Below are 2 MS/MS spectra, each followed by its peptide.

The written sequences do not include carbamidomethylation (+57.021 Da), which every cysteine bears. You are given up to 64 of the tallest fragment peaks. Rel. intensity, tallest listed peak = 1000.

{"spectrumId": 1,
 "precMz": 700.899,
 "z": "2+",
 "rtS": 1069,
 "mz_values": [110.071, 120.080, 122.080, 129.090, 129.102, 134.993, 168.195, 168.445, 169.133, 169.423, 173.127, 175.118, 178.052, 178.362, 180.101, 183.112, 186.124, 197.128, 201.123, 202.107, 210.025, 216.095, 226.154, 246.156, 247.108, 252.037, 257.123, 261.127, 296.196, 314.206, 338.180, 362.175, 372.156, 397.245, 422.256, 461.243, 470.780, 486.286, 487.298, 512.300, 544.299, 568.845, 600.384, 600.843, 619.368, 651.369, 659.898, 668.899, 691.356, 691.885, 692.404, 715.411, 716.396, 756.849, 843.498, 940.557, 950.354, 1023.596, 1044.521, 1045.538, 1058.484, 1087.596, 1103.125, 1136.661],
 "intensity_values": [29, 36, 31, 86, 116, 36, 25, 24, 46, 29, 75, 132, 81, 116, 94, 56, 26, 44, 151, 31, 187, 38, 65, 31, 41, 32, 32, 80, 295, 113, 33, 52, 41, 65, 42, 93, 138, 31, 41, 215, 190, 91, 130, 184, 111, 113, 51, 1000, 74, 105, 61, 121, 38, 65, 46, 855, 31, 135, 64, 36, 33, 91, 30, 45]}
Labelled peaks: y1 at 175.118; y2 at 246.156; y4 at 487.298; y5 at 600.384; y6 at 715.411; y7 at 843.498; y7++ at 422.256; y8 at 940.557; y8++ at 470.780; y9 at 1087.596; y9++ at 544.299; y10++ at 600.843; y11++ at 651.369; b2 at 201.123; b3 at 314.206; b4 at 461.243; y9-CH4SO at 1023.596; y9-CH4SO++ at 512.300; y10-CH4SO++ at 568.845; y11-CH4SO++ at 619.368; b2-H2O at 183.112; b3-H2O at 296.196; b4-CH4SO at 397.245; a2 at 173.127; precursor-CH4SO++ at 668.899; precursor-H2O++ at 691.885; int(PK) at 226.154; int(IM(+15.99)) at 261.127; int(TIM(+15.99)) at 362.175
Best match: VTIM(+15.99)PKDIQLAR
Certainty: confident
Modified residues: oxidation on M4 | Neutral mass: 1399.783 Da | Order not fixed by the main ion series: Q9-L10

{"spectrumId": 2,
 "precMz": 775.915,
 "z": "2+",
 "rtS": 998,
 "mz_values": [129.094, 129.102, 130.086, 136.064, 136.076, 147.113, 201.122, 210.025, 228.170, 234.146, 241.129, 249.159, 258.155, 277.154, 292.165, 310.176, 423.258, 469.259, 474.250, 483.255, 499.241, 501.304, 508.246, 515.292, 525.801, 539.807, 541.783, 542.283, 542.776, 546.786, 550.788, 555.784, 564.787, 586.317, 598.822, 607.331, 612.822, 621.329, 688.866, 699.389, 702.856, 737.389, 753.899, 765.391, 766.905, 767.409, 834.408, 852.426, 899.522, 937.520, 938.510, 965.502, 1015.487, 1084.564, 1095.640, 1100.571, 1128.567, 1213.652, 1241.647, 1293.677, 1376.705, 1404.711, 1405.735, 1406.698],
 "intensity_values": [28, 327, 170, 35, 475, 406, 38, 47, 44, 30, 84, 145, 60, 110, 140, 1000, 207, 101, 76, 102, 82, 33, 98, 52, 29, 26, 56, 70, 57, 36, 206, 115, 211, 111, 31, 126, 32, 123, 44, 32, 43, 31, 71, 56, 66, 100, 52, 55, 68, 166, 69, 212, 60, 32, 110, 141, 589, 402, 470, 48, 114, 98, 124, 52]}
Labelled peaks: y1 at 147.113; y2 at 310.176; y3 at 423.258; y4 at 586.317; y10 at 1293.677; b2 at 258.155; b4 at 515.292; b6 at 765.391; b7 at 852.426; b8 at 965.502; b8++ at 483.255; b9 at 1128.567; b9++ at 564.787; b10 at 1241.647; b10++ at 621.329; b11 at 1404.711; b11++ at 702.856; y1-H2O at 129.102; y1-NH3 at 130.086; y2-H2O at 292.165; b2-NH3 at 241.129; b7-H2O at 834.408; b8-H2O++ at 474.250; b9-H2O++ at 555.784; a6 at 737.389; a9 at 1100.571; a10 at 1213.652; precursor-H2O++ at 766.905; int(SI) at 201.122; int(IY-CO) at 249.159; int(IY) at 277.154; Y immonium at 136.076; precursor-H2O++ 13C at 767.409
Best match: TRKESYSIYIYK
Certainty: confident
Modified residues: none | Protein: Histone H2B type 1-A (H2BC1, Q96A08) | Taxon: Homo sapiens | Neutral mass: 1549.815 Da | Order not fixed by the main ion series: T1-R2, K3-E4, S5-Y6

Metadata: Organism of origin: Homo sapiens. The study assesses protamine isoforms and post-translational modifications in human sperm to find how they differ in infertile men with reduced sperm motility or low sperm count. Sperm from fertile normozoospermic men, infertile asthenozoospermic men and infertile oligoasthenoteratozoospermic men were analysed by top-down and bottom-up LC-MS. These bottom-up runs digest gel-isolated protamine bands with trypsin, chymotrypsin or elastase. Hypotonic sperm lysis, reduction/alkylation, HCl acid extraction and TCA precipitation of protamines; SDS-PAGE protamine 1/2 bands digested with trypsin, chymotrypsin or elastase; nanoLC C18 30 min gradient, Orbitrap Fusion Lumos data-dependent MS/MS. The protein sample was treated with trypsin for digestion. The peptides were measured on Orbitrap Fusion Lumos.